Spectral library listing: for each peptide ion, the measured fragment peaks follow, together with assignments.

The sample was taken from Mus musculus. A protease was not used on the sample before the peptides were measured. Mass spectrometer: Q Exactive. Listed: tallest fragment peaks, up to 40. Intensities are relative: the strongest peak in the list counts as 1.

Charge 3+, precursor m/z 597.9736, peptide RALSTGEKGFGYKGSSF
(102.056,0.04) "E immonium"
(110.072,0.03)
(120.081,0.09) "F immonium"
(129.103,0.43)
(136.076,0.05) "Y immonium"
(141.102,0.02)
(166.087,0.06) "y_1"
(169.097,0.02)
(173.129,0.01)
(177.102,0.01)
(240.134,0.04)
(253.119,0.03) "y_2"
(357.068,0.02)
(413.230,0.02) "b_8-H2O^2+"
(441.744,0.03) "b_9-H2O^2+"
(513.821,0.02)
(525.265,0.03) "y_5"
(539.276,0.02) "y_10^2+"
(542.945,0.01)
(543.788,0.01) "b_11-H2O^2+"
(563.286,0.01)
(583.303,0.02)
(586.325,0.06) "b_6"
(592.296,0.04) "precursor-NH3^3+"
(642.838,0.02)
(687.377,0.09) "a_7"
(698.361,0.03) "b_13^2+"
(715.127,0.03)
(715.374,0.24) "b_7"
(727.371,0.02)
(732.401,0.03)
(745.348,0.04) "y_7"
(784.364,0.02)
(843.473,0.01) "b_8"
(900.491,0.04) "b_9"
(949.435,0.12) "y_9"
(1019.567,0.05)
(1239.658,0.04)
(1773.870,0.06)
(1791.899,1.00) "precursor"
Conf.: 0.99